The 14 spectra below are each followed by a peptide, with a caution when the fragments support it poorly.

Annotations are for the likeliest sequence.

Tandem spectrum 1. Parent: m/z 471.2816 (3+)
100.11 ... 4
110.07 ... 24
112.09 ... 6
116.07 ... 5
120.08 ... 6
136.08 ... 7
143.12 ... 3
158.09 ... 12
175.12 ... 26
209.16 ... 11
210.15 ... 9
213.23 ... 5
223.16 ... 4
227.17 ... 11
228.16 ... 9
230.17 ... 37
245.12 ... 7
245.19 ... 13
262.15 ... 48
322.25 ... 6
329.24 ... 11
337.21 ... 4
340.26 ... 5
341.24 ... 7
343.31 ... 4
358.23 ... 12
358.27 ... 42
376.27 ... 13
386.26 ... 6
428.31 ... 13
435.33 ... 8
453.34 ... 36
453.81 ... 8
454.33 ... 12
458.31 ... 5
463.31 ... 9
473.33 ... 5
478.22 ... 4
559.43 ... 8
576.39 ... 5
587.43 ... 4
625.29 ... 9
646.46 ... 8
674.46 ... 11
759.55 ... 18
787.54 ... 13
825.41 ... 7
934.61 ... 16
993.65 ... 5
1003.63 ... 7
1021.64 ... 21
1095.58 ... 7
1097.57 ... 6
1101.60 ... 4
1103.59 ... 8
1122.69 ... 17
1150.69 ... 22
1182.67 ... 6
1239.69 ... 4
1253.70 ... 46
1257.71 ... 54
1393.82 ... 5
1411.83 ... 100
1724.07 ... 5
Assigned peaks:
175.12: y1
262.15: y2
478.22: y4
625.29: y5
825.41: y7
587.43: b1
674.46: b2
787.54: b3
934.61: b4
1021.64: b5
1150.69: b6
158.09: y1-NH3
245.12: y2-NH3
1003.63: b5-H2O
559.43: a1
646.46: a2
759.55: a3
993.65: a5
1122.69: a6
1411.83: precursor
112.09: Imm-R-NH3
120.08: Imm-F
230.17: cleaved tag
Suggested sequence: (+229.16)-K(+229.16)SIFSESR 99%
Intensity explained: 47%
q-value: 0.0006
Protein's organism: Homo sapiens
Observed mass: 1410.823 Da
Order taken from the database: none

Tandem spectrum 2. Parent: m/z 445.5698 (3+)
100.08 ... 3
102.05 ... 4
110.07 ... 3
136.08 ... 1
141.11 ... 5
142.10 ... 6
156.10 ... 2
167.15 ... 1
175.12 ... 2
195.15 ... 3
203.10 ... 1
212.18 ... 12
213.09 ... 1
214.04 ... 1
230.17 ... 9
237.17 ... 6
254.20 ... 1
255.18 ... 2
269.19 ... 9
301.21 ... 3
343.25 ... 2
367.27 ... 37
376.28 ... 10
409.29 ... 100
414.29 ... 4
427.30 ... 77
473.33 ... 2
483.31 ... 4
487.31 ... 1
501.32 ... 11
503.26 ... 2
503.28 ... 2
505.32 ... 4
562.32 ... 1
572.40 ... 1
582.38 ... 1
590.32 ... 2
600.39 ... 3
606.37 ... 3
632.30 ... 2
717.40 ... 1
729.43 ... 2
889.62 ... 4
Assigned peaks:
175.12: y1
503.26: y4
632.30: y5
343.25: b1
503.28: b2
590.32: b3
562.32: a3
102.05: Imm-E
230.17: cleaved tag
Suggested sequence: (+229.16)-LC(+57.02)SLEEAQR 90%
Intensity explained: 7%
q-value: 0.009
Protein's organism: Homo sapiens
Observed mass: 1333.688 Da
Order taken from the database: E6-Q8

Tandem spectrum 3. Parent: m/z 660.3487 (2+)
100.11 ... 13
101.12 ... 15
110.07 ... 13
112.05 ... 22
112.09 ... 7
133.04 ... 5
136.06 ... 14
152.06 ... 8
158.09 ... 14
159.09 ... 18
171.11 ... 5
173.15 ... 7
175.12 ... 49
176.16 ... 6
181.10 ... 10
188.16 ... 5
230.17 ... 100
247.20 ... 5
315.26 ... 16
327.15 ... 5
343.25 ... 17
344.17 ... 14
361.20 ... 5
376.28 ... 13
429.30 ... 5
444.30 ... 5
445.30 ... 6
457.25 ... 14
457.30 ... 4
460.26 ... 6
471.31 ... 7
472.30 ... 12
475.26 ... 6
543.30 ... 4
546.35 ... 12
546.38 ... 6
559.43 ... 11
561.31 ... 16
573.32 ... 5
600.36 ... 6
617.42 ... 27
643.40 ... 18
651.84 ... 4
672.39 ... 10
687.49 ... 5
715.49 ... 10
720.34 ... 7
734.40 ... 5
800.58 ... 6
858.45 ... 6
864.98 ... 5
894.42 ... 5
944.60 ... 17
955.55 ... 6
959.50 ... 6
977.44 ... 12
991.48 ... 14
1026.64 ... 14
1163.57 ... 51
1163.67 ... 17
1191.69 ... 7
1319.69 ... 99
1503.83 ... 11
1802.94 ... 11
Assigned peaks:
175.12: y1
361.20: y2
720.34: y6
977.44: y8
343.25: b1
471.31: b2
600.36: b3
858.45: b6
959.50: b7
158.09: y1-NH3
344.17: y2-NH3
315.26: a1
651.84: precursor-NH3++
1319.69: precursor
112.09: Imm-R-NH3
159.09: Imm-W
230.17: cleaved tag
Suggested sequence: (+229.16)-IQESNGTWR 99%
Intensity explained: 44%
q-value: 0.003
Protein's organism: Homo sapiens
Observed mass: 1318.683 Da
Order taken from the database: S4-G6

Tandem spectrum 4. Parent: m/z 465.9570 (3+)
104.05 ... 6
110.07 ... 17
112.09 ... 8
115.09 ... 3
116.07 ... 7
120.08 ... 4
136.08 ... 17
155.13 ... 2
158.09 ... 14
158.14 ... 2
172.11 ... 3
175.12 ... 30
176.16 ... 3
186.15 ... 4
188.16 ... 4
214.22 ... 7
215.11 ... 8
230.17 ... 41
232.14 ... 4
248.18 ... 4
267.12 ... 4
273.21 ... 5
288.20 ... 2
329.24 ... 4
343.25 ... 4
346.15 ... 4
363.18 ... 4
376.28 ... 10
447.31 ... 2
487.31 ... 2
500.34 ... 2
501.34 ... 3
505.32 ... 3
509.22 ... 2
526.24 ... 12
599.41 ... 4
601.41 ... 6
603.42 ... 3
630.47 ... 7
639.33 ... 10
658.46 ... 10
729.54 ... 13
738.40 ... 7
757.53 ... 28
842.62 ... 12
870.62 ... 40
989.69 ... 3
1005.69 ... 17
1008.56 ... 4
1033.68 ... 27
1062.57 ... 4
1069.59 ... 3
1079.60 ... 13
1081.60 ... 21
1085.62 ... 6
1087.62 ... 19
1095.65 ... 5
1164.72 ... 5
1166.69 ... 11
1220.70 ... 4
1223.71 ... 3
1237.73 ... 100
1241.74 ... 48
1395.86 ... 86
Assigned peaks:
175.12: y1
232.14: y2
363.18: y3
526.24: y4
639.33: y5
738.40: y6
1095.65: y7
658.46: b2
757.53: b3
870.62: b4
1033.68: b5
1164.72: b6
158.09: y1-NH3
215.11: y2-NH3
346.15: y3-NH3
509.22: y4-NH3
273.21: a1
630.47: a2
729.54: a3
842.62: a4
1005.69: a5
1395.86: precursor
104.05: Imm-M
112.09: Imm-R-NH3
136.08: Imm-Y
230.17: cleaved tag
Suggested sequence: (+229.16)-AK(+229.16)VIYMGR 99%
Intensity explained: 55%
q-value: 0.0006
Protein's organism: Homo sapiens
Observed mass: 1394.849 Da
Order taken from the database: none

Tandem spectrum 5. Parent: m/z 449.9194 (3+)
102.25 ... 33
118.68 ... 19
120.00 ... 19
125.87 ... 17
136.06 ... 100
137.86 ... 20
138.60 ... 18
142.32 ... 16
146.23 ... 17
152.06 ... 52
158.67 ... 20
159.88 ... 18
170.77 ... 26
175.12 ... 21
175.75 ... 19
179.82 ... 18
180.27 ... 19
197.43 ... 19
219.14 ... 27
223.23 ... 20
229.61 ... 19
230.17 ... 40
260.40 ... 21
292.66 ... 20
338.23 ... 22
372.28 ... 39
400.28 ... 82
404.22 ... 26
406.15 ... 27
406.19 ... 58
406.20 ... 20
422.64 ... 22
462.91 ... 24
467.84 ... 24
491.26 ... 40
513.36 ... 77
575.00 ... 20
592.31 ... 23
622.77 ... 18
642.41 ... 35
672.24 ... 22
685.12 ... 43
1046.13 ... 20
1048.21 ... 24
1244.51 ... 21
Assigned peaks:
175.12: y1
404.22: y3
491.26: y4
592.31: y5
400.28: b2
513.36: b3
642.41: b4
372.28: a2
230.17: cleaved tag
Suggested sequence: (+229.16)-GLIENTSTQR 99%
Intensity explained: 29%
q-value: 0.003
Protein's organism: Homo sapiens
Observed mass: 1346.736 Da
Order taken from the database: G1-L2, T8-Q9

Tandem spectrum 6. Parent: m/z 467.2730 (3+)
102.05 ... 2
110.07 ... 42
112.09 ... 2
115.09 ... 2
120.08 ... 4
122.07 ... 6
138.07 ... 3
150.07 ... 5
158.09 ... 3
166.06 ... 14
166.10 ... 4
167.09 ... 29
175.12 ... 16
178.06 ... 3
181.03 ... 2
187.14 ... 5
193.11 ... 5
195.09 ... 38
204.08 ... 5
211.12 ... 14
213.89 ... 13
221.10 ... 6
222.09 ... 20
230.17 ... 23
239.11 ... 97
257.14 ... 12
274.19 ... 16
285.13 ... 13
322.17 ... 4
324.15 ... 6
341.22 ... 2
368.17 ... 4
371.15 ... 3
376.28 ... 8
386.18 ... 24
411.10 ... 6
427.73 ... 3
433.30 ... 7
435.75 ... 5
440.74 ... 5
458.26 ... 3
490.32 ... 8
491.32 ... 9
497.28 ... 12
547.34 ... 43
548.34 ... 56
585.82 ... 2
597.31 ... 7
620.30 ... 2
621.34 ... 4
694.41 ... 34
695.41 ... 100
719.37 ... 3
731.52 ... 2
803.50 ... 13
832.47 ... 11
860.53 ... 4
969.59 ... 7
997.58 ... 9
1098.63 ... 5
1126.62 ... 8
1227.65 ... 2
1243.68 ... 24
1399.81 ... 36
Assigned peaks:
175.12: y1
274.19: y2
597.31: y5
803.50: b3
860.53: b4
997.58: b5
1126.62: b6
158.09: y1-NH3
969.59: a5
1098.63: a6
1399.81: precursor
102.05: Imm-E
110.07: Imm-H
112.09: Imm-R-NH3
230.17: cleaved tag
Suggested sequence: (+229.16)-TK(+229.16)DGHEVR 90%
Intensity explained: 22%
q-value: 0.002
Observed mass: 1398.797 Da
Order taken from the database: T1-D3

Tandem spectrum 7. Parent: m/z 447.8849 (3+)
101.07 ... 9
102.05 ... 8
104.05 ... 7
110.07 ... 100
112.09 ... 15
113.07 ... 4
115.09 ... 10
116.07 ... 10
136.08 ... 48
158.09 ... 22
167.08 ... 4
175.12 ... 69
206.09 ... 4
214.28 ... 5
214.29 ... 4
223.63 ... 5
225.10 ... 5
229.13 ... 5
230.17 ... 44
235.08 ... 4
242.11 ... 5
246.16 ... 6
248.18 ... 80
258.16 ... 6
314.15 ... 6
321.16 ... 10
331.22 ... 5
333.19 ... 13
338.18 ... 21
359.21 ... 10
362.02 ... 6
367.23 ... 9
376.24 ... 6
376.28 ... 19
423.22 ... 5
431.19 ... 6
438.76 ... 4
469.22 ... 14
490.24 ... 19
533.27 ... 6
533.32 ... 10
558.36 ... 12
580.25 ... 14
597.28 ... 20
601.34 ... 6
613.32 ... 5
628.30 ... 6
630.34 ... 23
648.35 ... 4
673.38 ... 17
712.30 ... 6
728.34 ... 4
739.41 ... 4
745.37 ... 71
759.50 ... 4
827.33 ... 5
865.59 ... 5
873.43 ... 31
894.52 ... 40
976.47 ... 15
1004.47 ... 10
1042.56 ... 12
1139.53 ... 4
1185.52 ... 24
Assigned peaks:
175.12: y1
338.18: y2
469.22: y3
597.28: y4
712.30: y5
827.33: y6
359.21: b1
258.16: b2++
630.34: b3
745.37: b4
873.43: b5
1004.47: b6
158.09: y1-NH3
321.16: y2-NH3
580.25: y4-NH3
613.32: b3-NH3
728.34: b4-NH3
331.22: a1
976.47: a6
101.07: Imm-Q
102.05: Imm-E
104.05: Imm-M
112.09: Imm-R-NH3
136.08: Imm-Y
230.17: cleaved tag
Suggested sequence: (+229.16)-ERDDQMYR 99%
Intensity explained: 50%
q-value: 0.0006
Protein's organism: Homo sapiens
Observed mass: 1340.633 Da
Order taken from the database: none

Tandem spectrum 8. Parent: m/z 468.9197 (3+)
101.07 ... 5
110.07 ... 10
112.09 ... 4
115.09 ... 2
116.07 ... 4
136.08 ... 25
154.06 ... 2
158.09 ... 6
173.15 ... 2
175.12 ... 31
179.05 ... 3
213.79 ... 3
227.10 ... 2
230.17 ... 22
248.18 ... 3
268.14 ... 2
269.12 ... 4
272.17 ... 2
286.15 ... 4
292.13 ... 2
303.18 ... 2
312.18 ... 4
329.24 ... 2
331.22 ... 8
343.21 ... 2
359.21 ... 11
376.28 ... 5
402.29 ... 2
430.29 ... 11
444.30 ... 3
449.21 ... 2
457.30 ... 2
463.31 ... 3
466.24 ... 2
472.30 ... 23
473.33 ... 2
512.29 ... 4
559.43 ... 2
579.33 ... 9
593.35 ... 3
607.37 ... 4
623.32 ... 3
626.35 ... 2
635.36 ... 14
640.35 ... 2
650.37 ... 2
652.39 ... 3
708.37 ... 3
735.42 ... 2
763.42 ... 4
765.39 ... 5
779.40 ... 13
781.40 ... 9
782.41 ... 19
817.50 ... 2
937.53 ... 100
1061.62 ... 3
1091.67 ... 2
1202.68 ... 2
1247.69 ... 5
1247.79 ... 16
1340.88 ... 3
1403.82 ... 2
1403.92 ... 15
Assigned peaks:
175.12: y1
312.18: y2
512.29: y4
640.35: y5
331.22: b1
430.29: b2
593.35: b3
650.37: b4
765.39: b5
158.09: y1-NH3
623.32: y5-NH3
402.29: a2
466.24: int. QSLH
101.07: Imm-Q
110.07: Imm-H
112.09: Imm-R-NH3
136.08: Imm-Y
230.17: cleaved tag
Suggested sequence: (+229.16)-TVYGDQSLHR 99%
Intensity explained: 32%
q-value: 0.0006
Protein's organism: Homo sapiens
Observed mass: 1403.737 Da
Order taken from the database: S7-L8

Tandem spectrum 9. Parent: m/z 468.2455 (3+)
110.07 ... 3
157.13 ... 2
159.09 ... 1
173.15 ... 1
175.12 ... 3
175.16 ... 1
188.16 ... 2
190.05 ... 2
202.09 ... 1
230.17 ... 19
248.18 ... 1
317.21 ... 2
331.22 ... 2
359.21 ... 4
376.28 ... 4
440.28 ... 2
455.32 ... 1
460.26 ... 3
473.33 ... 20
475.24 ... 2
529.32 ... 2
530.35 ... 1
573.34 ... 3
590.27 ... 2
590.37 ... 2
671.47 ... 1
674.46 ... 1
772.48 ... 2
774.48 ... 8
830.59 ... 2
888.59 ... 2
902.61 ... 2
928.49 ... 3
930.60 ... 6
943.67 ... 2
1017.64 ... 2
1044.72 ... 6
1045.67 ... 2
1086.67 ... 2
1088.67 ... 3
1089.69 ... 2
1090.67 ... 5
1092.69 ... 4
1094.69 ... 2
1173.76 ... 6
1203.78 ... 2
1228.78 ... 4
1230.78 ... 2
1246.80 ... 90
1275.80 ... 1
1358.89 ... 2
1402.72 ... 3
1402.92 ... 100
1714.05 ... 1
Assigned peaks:
175.12: y1
475.24: y3
590.27: y4
928.49: b6
440.28: b2-NH3
1402.72: precursor
159.09: Imm-W
230.17: cleaved tag
Suggested sequence: (+229.16)-RAPQMDWNR 90%
Intensity explained: 10%
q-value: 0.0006
Protein's organism: Homo sapiens
Observed mass: 1401.715 Da
Order taken from the database: R1-M5, W7-N8

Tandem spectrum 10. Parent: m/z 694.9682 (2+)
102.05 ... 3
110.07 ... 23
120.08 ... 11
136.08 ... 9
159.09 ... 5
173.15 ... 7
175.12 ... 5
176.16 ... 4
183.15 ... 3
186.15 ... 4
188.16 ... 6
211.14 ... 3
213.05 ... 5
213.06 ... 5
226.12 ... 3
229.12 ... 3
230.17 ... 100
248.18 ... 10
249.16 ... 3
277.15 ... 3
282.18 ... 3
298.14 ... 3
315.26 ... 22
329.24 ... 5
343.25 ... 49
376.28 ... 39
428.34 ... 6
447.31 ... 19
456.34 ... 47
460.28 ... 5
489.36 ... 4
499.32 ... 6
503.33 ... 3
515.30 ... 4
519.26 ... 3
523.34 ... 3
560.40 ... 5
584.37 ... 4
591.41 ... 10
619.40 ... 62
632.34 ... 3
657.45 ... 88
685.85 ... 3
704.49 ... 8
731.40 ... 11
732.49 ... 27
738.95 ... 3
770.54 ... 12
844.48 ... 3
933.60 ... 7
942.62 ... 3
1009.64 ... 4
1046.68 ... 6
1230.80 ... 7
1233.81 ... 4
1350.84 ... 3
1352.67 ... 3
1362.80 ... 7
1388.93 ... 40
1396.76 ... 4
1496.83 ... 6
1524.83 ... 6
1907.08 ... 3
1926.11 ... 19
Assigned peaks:
376.28: y1
447.31: y2
560.40: y3
657.45: y4
770.54: y5
933.60: y6
1046.68: y7
343.25: b1
456.34: b2
619.40: b3
732.49: b4
942.62: b6
315.26: a1
428.34: a2
591.41: a3
704.49: a4
1388.93: precursor
183.15: int. IP-CO
211.14: int. IP
249.16: int. LY-CO
277.15: int. LY
282.18: int. PLA
136.08: Imm-Y
230.17: cleaved tag
Suggested sequence: (+229.16)-LLYIPLAK(+229.16) 99%
Intensity explained: 72%
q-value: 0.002
Protein's organism: Homo sapiens
Observed mass: 1387.922 Da
Order taken from the database: none

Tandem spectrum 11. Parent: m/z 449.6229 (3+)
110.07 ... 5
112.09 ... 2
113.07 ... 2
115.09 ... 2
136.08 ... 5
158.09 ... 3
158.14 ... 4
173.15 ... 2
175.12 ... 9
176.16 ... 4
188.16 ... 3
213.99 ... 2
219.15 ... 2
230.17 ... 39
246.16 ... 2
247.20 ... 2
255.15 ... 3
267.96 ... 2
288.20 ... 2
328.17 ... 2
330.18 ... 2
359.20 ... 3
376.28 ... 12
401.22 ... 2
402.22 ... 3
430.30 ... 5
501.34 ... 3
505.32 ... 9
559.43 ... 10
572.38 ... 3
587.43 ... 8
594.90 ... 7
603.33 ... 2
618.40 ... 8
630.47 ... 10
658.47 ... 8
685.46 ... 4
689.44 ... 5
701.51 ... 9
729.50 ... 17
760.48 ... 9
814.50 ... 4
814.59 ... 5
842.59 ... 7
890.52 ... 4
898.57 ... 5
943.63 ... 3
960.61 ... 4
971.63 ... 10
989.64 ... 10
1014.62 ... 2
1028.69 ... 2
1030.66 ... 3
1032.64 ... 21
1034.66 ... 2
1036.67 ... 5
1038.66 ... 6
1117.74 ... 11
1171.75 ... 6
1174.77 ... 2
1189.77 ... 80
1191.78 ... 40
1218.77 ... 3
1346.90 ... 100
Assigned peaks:
175.12: y1
1028.69: b6
158.09: y1-NH3
112.09: Imm-R-NH3
230.17: cleaved tag
Suggested sequence: (+229.16)-LK(+229.16)LAGSSGR 55%; else (+229.16)-RK(+229.16)MSPLR selected as M+1 5%; else something else 40%
Observed mass: 1345.847 Da

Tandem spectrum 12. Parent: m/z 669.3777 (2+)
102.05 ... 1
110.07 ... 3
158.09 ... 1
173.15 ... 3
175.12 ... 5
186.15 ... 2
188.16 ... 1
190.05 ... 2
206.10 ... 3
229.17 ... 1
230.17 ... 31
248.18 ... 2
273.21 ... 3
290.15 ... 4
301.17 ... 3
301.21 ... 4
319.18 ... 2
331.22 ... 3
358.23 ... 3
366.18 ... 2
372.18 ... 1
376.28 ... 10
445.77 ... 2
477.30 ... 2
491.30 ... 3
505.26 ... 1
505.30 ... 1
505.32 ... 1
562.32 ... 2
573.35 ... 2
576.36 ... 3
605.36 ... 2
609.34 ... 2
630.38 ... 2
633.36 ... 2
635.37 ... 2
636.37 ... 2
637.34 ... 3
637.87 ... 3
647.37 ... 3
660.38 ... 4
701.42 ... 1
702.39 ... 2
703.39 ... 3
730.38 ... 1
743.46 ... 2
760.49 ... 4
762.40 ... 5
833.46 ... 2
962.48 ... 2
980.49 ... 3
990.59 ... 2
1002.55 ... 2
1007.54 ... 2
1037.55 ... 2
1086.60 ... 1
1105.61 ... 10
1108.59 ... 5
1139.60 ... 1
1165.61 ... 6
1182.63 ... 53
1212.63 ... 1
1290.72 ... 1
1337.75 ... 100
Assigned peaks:
376.28: y1
505.32: y2
576.36: y3
833.46: y6
1037.55: y8
301.21: b1
358.23: b2
505.30: b3
562.32: b4
633.36: b5
762.40: b6
962.48: b8
273.21: a1
477.30: a3
605.36: a5
660.38: precursor-H2O++
1337.75: precursor
102.05: Imm-E
230.17: cleaved tag
Suggested sequence: (+229.16)-AGFGAEAEK(+229.16) 90%
Intensity explained: 52%
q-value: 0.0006
Protein's organism: Homo sapiens
Observed mass: 1336.741 Da
Order taken from the database: none

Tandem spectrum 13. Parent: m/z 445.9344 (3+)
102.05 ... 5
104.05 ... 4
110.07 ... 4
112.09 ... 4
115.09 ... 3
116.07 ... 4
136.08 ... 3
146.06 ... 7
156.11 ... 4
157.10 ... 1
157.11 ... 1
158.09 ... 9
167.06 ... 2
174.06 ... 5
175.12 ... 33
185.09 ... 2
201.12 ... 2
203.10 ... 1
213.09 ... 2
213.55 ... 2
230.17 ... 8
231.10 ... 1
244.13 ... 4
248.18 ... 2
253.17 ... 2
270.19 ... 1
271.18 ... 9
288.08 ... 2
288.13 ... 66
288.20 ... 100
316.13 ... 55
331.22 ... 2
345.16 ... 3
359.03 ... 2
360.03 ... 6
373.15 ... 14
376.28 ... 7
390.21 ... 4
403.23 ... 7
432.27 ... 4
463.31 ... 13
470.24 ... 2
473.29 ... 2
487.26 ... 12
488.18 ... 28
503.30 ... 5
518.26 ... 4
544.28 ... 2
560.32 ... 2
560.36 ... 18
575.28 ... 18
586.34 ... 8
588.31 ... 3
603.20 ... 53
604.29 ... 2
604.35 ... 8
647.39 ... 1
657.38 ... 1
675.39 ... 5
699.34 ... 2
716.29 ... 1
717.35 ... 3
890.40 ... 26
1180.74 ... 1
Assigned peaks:
376.28: y1
463.31: y2
560.36: y3
331.22: b1
432.27: b2
503.30: b3
604.35: b4
675.39: b5
586.34: b4-H2O
657.38: b5-H2O
647.39: a5
230.17: cleaved tag
Suggested sequence: (+229.16)-TTATATPSK(+229.16) 90%
Intensity explained: 13%
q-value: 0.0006
Protein's organism: Homo sapiens
Observed mass: 1334.781 Da
Order taken from the database: none

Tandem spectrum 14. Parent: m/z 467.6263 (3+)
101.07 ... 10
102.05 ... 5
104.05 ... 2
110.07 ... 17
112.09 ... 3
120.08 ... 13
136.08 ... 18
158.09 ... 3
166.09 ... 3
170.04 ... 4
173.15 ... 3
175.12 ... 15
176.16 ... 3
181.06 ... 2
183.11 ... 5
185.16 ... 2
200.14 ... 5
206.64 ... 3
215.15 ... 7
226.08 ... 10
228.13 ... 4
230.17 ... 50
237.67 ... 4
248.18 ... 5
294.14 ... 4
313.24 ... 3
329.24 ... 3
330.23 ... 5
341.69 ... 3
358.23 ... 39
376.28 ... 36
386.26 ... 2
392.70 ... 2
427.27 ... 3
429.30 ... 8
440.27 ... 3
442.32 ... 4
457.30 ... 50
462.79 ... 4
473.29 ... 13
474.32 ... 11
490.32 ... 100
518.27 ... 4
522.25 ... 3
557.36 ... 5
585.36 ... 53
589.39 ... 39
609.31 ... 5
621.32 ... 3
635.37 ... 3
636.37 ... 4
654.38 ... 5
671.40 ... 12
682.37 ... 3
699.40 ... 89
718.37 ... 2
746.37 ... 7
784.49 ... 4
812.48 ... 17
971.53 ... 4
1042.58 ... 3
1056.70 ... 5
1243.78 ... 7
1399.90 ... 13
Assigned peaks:
376.28: y1
490.32: y2
589.39: y3
358.23: b1
457.30: b2
585.36: b3
699.40: b4
812.48: b5
473.29: y2-NH3
440.27: b2-NH3
682.37: b4-NH3
330.23: a1
429.30: a2
557.36: a3
671.40: a4
784.49: a5
200.14: int. VQ-CO
228.13: int. VQ
101.07: Imm-Q
230.17: cleaved tag
Suggested sequence: (+229.16)-QVQNLVNK(+229.16) 99%
Intensity explained: 70%
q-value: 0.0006
Protein's organism: Homo sapiens
Observed mass: 1399.857 Da
Order taken from the database: none

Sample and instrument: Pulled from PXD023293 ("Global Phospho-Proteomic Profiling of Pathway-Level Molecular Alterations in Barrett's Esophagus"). organism=Homo sapiens. Pilot study mapping proteome and phosphoproteome changes in Barrett's esophagus lesions versus paired adjacent normal squamous tissue and biopsies from non-Barrett's patients. Two cohorts of ten biopsies each (discovery, deeply fractionated; validation, shallow) were TMT-multiplexed, with phosphopeptide enrichment. Protein cleavage by trypsin. Instrument: Q Exactive HF-X. Processing: isotope clusters collapsed and converted to charge 1; other peaks left as measured.